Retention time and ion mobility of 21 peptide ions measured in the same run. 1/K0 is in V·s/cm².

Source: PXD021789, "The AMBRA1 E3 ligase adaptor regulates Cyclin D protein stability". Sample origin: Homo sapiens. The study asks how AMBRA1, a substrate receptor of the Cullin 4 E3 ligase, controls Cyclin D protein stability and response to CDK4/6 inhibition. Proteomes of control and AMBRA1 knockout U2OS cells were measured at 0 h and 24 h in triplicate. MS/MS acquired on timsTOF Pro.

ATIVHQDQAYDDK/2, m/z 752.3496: 6.3 min, 1/K0 1.029
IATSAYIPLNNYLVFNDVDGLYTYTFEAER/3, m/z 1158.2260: 39.5 min, 1/K0 1.179
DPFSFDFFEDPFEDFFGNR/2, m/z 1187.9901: 44.3 min, 1/K0 1.264
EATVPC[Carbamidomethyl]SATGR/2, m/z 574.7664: 5.6 min, 1/K0 0.876
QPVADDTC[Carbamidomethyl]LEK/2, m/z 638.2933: 8.6 min, 1/K0 0.940
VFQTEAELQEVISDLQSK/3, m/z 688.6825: 33.5 min, 1/K0 0.960
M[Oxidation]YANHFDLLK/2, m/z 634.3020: 31.4 min, 1/K0 0.957
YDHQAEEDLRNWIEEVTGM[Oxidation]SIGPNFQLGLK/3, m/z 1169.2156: 38.0 min, 1/K0 1.076
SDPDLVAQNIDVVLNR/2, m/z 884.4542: 26.2 min, 1/K0 1.122
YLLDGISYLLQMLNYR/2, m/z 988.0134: 46.6 min, 1/K0 1.194
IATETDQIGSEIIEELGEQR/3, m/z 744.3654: 30.1 min, 1/K0 0.985
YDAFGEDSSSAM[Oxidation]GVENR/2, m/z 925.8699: 13.0 min, 1/K0 1.092
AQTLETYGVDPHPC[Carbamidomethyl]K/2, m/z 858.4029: 13.1 min, 1/K0 1.129
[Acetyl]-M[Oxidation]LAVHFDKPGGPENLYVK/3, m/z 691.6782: 22.5 min, 1/K0 0.904
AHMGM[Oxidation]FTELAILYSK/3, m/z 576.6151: 25.4 min, 1/K0 0.885
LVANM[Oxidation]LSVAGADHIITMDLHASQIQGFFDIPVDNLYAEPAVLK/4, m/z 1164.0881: 40.1 min, 1/K0 1.123
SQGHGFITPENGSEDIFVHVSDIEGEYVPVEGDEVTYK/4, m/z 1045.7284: 29.2 min, 1/K0 1.020
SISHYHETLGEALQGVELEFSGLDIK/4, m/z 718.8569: 33.1 min, 1/K0 0.987
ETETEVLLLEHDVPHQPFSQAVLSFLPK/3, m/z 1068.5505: 35.4 min, 1/K0 1.196
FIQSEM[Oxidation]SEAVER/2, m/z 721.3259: 9.9 min, 1/K0 0.999
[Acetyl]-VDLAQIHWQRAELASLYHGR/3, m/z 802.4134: 25.3 min, 1/K0 1.061